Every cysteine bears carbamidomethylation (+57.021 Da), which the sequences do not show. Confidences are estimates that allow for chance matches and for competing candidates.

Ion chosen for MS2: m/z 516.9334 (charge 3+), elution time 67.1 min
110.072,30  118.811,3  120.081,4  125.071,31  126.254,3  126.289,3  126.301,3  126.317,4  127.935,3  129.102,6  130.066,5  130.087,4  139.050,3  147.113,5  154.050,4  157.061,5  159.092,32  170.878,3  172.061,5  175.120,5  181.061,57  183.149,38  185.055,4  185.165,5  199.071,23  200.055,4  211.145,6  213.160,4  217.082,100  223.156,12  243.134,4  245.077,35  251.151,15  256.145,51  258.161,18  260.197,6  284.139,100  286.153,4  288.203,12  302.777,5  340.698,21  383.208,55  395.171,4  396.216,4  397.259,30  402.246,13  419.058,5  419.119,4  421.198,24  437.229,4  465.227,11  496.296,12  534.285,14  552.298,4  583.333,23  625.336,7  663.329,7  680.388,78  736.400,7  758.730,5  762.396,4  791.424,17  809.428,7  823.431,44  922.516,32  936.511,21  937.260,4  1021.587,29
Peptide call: DEPWVLEPWHIK - 99%
Chemical formula: C75H105N17O19
Calculated mass: 1547.7773 Da
Cleavages seen: 9 of 11
Protein match: Large ribosomal subunit protein bL9m (mRpL9, Q9VF89)
Location: 150-161
Taxon: Drosophila melanogaster
Precursor neutral mass: 1547.778 Da
Order not fixed by the main ion series: D1-E2, P3-W4
Identified fragments: a2+ 217.08 | y5+ 680.39 | internal PWV 383.21 | b2+ 245.08 | y7+ 922.52 | imm(W) 159.09 | y3+ 397.26 | imm(H) 110.07 | y8+ 1021.59 | internal PWH 421.20 | y4+ 583.33 | y5++ 340.70 | y6-H2O+ 791.42 | internal PWHI 534.29 | internal PWVL 496.30 | internal PWVLE 625.34 | y6+ 809.43 | y2+ 260.20 | y1-H2O+ 129.10 | y1+ 147.11 | y6-H2O++ 396.22 | y1-NH3+ 130.09 | internal WHI 437.23

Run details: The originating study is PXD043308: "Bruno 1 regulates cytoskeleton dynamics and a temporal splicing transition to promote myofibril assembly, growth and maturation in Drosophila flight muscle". In terms of species, the sample is from Drosophila melanogaster. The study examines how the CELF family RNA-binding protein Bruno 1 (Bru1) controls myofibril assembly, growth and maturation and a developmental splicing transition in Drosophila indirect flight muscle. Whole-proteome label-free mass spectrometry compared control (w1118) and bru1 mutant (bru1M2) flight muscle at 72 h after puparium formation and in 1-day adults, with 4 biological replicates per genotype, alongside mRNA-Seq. Conditions of this sample: material: flight muscle. Cleaved with trypsin. Instrument: Q Exactive HF (fragmentation by HCD).